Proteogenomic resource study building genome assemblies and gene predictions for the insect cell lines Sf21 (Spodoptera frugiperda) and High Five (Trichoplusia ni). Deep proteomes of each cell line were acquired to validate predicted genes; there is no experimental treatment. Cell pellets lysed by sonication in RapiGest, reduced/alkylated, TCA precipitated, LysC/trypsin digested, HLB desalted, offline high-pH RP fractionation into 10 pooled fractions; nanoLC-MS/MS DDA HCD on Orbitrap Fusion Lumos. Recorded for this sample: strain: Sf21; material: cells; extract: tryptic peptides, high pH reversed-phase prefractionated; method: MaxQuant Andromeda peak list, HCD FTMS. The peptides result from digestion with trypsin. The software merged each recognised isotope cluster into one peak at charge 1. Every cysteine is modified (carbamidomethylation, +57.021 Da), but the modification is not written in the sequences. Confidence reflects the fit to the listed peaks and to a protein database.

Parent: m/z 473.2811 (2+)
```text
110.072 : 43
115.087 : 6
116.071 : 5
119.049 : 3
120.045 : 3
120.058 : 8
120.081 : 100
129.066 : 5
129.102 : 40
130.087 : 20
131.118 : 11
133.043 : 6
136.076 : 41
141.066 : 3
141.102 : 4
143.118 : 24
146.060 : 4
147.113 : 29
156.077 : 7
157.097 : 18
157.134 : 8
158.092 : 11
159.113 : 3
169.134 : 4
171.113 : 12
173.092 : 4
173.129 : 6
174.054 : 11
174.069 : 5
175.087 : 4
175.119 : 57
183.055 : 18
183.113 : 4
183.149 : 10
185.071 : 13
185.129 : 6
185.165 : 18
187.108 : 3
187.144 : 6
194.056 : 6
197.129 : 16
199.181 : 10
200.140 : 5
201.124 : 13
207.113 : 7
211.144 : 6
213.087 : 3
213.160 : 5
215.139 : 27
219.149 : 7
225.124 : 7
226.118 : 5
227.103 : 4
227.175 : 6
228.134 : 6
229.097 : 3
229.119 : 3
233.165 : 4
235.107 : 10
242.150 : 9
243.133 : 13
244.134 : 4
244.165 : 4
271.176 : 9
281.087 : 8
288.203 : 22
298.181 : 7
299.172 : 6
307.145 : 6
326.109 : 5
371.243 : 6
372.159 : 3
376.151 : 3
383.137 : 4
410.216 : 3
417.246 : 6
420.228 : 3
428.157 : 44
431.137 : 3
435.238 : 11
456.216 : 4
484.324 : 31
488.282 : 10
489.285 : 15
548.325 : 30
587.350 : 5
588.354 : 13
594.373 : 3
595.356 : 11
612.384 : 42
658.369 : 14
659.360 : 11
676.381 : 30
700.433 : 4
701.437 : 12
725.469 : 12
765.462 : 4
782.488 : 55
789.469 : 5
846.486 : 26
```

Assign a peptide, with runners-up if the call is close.
VGLQLM[Oxidation]LR
ID confidence: 99%
Close rivals: none

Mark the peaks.
ion	m/z
a2	129.10
b2	157.10
y1-NH3	158.09
y1	175.12
y2-NH3	271.18
y2	288.20
internal-GLQ	299.17
y3-CH4SO	371.24
y3	435.24
y4-CH4SO	484.32
y4	548.33
y5-CH4SO	612.38
y5-NH3	659.36
y5	676.38
y6-CH4SO	725.47
y7-CH4SO	782.49
y6	789.47
y7	846.49